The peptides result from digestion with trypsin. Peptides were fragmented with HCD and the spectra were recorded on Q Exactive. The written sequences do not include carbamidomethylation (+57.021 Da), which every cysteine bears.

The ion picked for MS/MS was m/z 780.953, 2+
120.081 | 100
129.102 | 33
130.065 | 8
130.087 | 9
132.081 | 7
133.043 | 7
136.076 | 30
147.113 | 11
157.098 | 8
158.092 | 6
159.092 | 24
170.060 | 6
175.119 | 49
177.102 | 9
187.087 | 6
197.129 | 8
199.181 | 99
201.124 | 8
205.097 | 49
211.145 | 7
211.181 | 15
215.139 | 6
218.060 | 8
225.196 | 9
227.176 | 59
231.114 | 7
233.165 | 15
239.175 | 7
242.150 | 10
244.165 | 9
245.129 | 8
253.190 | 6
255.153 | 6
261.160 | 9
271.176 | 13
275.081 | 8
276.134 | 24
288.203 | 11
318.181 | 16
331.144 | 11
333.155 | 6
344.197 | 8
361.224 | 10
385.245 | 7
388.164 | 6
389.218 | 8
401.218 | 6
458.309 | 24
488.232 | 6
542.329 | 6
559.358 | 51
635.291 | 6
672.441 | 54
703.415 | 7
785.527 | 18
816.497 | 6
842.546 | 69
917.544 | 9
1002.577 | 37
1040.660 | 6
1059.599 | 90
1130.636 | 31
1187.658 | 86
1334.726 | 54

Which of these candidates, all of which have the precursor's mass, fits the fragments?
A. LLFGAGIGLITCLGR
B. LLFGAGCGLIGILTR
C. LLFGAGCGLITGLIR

Option: C; peptide: LLFGAGCGLITGLIR. Compare the matched b and y ions: 7 for A, 11 for B and 13 for C.

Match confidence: near certain, 99%
Peak assignments: 120.081 = Imm-F | 133.043 = Imm-C(cam) | 158.092 = y1-NH3 | 175.119 = y1 | 177.102 = int FG-CO | 197.129 = int IT-H2O | 199.181 = a2 | 205.097 = int FG | 215.139 = int IT | 218.060 = int GC | 227.176 = b2 | 233.165 = int LF-CO | 261.160 = int LF | 271.176 = y2-NH3 | 275.081 = int GCG | 276.134 = int FGA | 288.203 = y2 | 318.181 = int LFG | 331.144 = int CGL | 333.155 = int FGAG | 385.245 = int GLIT | 388.164 = int GCGL | 389.218 = int LFGA | 458.309 = y4 | 542.329 = y5-NH3 | 559.358 = y5 | 672.441 = y6 | 785.527 = y7 | 842.546 = y8 | 1002.577 = y9 | 1059.599 = y10 | 1130.636 = y11 | 1187.658 = y12 | 1334.726 = y13